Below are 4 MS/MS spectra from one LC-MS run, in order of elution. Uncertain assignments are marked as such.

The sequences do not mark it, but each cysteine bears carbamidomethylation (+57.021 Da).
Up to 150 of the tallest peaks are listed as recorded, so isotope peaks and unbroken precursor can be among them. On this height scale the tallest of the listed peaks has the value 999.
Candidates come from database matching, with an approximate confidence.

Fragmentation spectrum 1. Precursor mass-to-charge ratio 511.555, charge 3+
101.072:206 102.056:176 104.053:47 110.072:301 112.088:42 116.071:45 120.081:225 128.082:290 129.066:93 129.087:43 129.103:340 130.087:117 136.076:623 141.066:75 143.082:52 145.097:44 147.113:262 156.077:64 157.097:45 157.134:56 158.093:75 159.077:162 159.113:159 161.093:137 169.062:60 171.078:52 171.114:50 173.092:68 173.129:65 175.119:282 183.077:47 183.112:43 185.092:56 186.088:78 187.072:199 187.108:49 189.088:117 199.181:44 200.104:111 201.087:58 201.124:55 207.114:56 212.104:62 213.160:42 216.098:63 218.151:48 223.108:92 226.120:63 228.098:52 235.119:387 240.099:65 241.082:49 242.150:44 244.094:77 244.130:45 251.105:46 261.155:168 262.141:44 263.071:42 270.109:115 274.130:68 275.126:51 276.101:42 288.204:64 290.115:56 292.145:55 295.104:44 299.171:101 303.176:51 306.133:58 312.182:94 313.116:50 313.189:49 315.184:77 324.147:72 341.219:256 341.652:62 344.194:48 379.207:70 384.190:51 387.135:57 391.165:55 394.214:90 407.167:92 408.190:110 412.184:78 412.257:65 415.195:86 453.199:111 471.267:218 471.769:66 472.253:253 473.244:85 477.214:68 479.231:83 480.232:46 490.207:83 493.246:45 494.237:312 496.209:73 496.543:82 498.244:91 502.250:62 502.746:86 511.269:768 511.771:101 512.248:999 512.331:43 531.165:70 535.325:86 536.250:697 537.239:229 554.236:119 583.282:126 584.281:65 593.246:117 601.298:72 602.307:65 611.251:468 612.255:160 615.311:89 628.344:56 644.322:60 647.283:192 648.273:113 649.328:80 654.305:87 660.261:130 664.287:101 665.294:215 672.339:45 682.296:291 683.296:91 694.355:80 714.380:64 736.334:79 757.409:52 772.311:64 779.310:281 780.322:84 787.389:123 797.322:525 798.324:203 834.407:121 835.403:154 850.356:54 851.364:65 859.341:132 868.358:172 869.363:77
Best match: HPGDFGADAQ(deam)GAM(ox)NK - probable
Calculated mass: 1531.6362 Da
Protein: Myoglobin (MB, P02144)
Observed mass: 1531.643 Da
Peak identities: 104.053 Imm-M, 110.072 Imm-H, 120.081 Imm-F, 129.103 y1-H2O, 130.087 y1-NH3, 147.113 y1, 235.119 b2, 244.094 internal-GAD, 244.130 y2-NH3, 261.155 y2, 270.109 internal-PGD, 274.130 b3-H2O, 276.101 internal-GAM(ox), 292.145 b3, 306.133 b6^2, 341.652 b7^2, 344.194 y3-CH4SO, 391.165 y3-NH3, 407.167 b4, 408.190 y3, 472.253 y5-CH4SO, 479.231 y4, 480.232 y4+i, 490.207 y10^2, 536.250 y5, 554.236 b5, 593.246 b6-H2O, 601.298 y6-CH4SO, 611.251 b6, 612.255 b6+i, 648.273 y6-NH3, 654.305 a7, 664.287 b7-H2O, 665.294 y6, 682.296 b7, 683.296 b7+i, 736.334 y7, 779.310 b8-H2O, 797.322 b8, 798.324 b8+i, 850.356 b9-H2O, 851.364 y8, 868.358 b9, 869.363 b9+i

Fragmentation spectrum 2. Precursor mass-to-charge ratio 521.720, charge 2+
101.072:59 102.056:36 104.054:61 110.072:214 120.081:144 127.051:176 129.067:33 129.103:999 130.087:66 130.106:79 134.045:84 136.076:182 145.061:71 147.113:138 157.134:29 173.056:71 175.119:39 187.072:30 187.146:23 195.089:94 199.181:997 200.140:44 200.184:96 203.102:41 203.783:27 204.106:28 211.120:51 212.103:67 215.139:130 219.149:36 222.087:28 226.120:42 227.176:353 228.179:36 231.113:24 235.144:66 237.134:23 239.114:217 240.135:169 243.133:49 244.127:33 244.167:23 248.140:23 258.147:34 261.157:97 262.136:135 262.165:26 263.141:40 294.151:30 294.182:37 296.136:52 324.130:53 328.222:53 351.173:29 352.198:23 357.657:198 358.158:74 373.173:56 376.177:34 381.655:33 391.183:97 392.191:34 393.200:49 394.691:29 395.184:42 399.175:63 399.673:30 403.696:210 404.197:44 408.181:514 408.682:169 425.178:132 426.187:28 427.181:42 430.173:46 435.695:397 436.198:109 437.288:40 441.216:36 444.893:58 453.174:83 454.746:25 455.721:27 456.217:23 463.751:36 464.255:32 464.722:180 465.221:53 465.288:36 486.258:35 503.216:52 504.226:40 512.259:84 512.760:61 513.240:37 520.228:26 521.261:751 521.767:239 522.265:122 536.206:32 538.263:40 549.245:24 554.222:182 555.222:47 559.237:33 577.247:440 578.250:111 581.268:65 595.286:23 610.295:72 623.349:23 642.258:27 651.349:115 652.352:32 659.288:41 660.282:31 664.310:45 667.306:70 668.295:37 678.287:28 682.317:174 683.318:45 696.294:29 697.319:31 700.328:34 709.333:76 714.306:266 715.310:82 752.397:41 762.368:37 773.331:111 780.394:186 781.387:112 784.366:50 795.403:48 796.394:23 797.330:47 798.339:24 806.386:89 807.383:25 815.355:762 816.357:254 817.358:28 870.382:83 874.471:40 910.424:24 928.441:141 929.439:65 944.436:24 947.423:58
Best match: GDPNW(diox)FM(ox)K - possible
Observed mass: 1041.425 Da
Peak identities: 104.054 Imm-M, 120.081 Imm-F, 129.103 y1-H2O, 130.087 y1-NH3, 130.106 y1-H2O+i, 145.061 a2, 147.113 y1, 173.056 b2, 294.151 y2, 403.696 y6-CH4SO^2, 404.197 y6-CH4SO^2+i, 427.181 y6-NH3^2, 435.695 y6^2, 436.198 y6^2+i, 441.216 y3, 595.286 y4-CH4SO, 642.258 y4-NH3, 659.288 y4, 709.333 y5-CH4SO, 773.331 y5, 806.386 y6-CH4SO, 807.383 y6-CH4SO+i, 870.382 y6

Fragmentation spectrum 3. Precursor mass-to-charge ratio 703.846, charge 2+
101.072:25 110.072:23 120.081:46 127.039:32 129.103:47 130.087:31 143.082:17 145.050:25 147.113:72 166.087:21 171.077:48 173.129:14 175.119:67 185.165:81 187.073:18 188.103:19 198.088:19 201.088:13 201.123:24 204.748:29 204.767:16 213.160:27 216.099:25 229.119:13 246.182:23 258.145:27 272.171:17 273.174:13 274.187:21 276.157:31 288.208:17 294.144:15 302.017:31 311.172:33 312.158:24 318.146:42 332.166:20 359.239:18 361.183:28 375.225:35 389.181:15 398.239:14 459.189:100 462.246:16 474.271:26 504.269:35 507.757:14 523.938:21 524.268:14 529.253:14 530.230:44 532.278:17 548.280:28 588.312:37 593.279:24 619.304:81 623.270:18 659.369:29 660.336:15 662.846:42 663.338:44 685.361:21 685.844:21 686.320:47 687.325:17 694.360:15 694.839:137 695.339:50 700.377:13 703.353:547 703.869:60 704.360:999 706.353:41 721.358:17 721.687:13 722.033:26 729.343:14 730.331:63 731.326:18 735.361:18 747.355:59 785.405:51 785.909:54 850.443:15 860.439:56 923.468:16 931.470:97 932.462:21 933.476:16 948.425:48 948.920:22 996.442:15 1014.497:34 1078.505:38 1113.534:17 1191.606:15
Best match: QSIM(ox)AIQN(deam)EVEK - confident
Calculated mass: 1405.6759 Da
Protein: Alpha-actinin-2 (ACTN2, P35609)
Observed mass: 1405.677 Da
Peak identities: 101.072 a1, 129.103 y1-H2O, 130.087 y1-NH3, 147.113 y1, 173.129 internal-SI-CO, 188.103 a2, 198.088 b2-H2O, 201.123 internal-SI, 216.099 b2, 229.119 internal-EV, 258.145 y2-H2O, 276.157 y2, 311.172 b3-H2O, 312.158 b3-NH3, 332.166 internal-IM(ox)A, 375.225 y3, 459.189 b4-NH3, 504.269 y4, 530.230 b5-NH3, 660.336 b6, 694.839 precursor-H2O^2, 695.339 precursor-H2O^2+i, 729.343 y6-H2O, 730.331 y6-NH3, 747.355 y6, 860.439 y7, 931.470 y8, 1078.505 y9, 1113.534 b10-H2O, 1191.606 y10

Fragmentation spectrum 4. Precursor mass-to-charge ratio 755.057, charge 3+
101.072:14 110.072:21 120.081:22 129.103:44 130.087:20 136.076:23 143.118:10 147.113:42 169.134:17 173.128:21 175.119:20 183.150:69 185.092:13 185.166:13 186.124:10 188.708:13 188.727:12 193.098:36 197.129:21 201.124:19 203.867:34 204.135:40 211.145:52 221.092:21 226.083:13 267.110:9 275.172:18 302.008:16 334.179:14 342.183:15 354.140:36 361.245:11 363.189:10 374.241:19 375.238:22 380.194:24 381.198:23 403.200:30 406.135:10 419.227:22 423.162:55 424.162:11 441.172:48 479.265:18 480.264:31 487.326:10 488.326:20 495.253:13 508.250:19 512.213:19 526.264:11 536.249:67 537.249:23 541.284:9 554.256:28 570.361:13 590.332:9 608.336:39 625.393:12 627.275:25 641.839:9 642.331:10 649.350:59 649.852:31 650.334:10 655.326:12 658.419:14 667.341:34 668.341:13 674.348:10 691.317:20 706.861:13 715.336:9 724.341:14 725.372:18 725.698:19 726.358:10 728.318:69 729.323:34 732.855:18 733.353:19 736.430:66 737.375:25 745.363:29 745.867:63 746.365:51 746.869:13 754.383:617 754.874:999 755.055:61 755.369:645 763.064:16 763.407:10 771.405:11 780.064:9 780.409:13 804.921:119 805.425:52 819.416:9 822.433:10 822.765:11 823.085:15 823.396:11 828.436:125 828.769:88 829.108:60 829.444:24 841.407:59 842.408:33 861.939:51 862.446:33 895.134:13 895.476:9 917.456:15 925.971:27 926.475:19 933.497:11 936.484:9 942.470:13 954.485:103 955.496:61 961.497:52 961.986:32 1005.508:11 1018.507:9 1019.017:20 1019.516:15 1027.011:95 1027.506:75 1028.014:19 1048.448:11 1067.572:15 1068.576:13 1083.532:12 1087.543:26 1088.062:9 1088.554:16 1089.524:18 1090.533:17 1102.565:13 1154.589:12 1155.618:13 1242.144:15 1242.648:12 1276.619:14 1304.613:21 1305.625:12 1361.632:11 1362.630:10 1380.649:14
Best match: PIMAQNPVDAPGRPEVTDVTR - confident
Calculated mass: 2262.1427 Da
Protein: Titin (TTN, Q8WZ42)
Observed mass: 2262.149 Da
Peak identities: 101.072 Imm-Q, 175.119 y1, 183.150 a2, 211.145 b2, 342.183 b3, 375.238 y3, 541.284 b5, 649.350 y12^2, 649.852 y12^2+i, 655.326 b6, 674.348 b13^2, 706.861 y13^2, 755.055 precursor^3, 804.921 y15^2, 805.425 y15^2+i, 819.416 y7, 861.939 y16^2, 862.446 y16^2+i, 917.456 y17-NH3^2, 925.971 y17^2, 926.475 y17^2+i, 961.497 y18^2, 1018.507 y19-NH3^2, 1019.017 y19-NH3^2+i, 1019.516 y19-NH3^2+2i, 1027.011 y19^2, 1027.506 y19^2+i, 1028.014 y19^2+2i

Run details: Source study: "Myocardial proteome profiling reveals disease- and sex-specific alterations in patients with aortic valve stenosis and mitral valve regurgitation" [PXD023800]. In terms of species, the sample is from Homo sapiens. Sample conditions: run type: pooled QC; method: Q Exactive HF-X, label-free data-dependent acquisition, unfractionated. The enzyme used for digestion was trypsin. Fragmentation used: HCD.